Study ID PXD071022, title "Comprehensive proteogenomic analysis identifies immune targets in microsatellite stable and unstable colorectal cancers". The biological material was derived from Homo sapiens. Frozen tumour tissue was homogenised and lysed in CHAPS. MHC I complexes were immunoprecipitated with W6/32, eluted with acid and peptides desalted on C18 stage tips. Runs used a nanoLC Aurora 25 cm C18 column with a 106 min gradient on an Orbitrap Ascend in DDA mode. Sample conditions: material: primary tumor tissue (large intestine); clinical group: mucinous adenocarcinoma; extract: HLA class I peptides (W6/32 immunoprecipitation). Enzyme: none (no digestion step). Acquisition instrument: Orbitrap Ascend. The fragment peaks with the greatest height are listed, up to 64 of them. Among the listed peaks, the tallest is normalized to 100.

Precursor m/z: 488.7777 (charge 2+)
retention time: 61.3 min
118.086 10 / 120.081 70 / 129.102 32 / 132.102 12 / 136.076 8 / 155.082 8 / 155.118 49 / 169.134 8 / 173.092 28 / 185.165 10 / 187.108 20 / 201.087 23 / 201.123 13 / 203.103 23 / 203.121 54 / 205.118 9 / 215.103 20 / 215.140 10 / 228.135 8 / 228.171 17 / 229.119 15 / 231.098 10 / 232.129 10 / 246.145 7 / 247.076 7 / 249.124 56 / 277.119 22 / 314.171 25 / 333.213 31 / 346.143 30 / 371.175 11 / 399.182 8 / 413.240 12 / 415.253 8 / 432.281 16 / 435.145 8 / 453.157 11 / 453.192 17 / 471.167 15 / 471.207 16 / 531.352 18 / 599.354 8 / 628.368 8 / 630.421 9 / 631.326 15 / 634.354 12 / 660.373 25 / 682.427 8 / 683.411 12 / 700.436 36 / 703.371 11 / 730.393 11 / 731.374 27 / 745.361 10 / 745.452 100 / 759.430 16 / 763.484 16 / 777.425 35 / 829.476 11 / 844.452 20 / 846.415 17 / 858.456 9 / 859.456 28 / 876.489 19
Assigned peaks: 120.081: imm F | 249.124: a2 | 700.436: y6 | 277.119: b2 | 215.103: y2-NH3 | 683.411: y6-NH3 | 829.476: y7 | 232.129: y2 | 118.086: y1
Candidate peptides:
1. FEQKVLNV | 0.98
Share of listed intensity explained: 20%
Bonds covered: 4 of 7
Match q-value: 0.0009
Protein match: Alpha-parvin (PARVA, Q9NVD7)
Position in protein: 320-327
Protein's organism: Homo sapiens
Observed mass: 975.541 Da
Stretches of unproven order: Q3-L6